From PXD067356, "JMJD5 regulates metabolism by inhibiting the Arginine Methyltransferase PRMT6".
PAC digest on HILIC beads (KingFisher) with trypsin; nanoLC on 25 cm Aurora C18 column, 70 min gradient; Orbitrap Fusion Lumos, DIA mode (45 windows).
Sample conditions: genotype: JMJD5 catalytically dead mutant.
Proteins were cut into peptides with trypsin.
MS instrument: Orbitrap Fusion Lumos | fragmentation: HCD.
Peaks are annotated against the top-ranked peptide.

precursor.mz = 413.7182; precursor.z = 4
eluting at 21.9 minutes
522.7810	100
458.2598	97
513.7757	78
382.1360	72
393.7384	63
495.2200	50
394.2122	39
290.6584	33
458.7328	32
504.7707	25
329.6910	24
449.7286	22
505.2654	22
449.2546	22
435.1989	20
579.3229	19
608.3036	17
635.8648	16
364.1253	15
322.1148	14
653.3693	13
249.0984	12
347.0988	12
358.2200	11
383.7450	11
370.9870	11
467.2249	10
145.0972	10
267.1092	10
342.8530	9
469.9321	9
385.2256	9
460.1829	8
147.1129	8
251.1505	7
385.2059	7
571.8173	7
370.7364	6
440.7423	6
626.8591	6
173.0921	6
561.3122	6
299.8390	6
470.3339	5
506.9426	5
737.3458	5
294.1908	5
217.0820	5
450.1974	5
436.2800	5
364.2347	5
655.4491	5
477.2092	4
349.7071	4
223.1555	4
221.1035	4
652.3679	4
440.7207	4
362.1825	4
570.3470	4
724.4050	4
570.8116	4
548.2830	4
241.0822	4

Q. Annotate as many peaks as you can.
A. 147.11 y1, 217.08 a2, 223.16 int. HL-CO, 249.10 int. EH-H2O, 251.15 int. HL, 267.11 int. EH, 294.19 y4++, 349.71 y5-NH3++, 358.22 y5++, 364.13 b3-H2O, 364.23 int. HLL, 382.14 b3, 385.23 y6-NH3++, 393.74 y6++, 449.25 y7-H2O++, 458.26 y7++, 467.22 a4, 469.93 y11+++, 477.21 b4-H2O, 495.22 b4, 513.78 y8-H2O++, 522.78 y8++, 570.35 y4-NH3, 570.81 y9-NH3++, 579.32 y9++, 608.30 b5, 626.86 y10-H2O++, 635.86 y10++, 737.35 b6

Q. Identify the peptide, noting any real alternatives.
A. DEHLLEEAQQRRK (prob. 99%)

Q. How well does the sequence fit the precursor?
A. Compared with the calculated m/z (413.7182), the error amounts to -0.1 ppm.

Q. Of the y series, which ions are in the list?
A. y1, y4, y5, y6, y7, y8, y9, y10 and y11.

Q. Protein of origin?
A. Protein Shroom2 (SHROOM2, Q13796, Homo sapiens), residues 1354 to 1366.

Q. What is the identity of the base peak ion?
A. What appears at m/z 522.7810 is y8++, namely the last 8 residues (EEAQQRRK), charge 2+.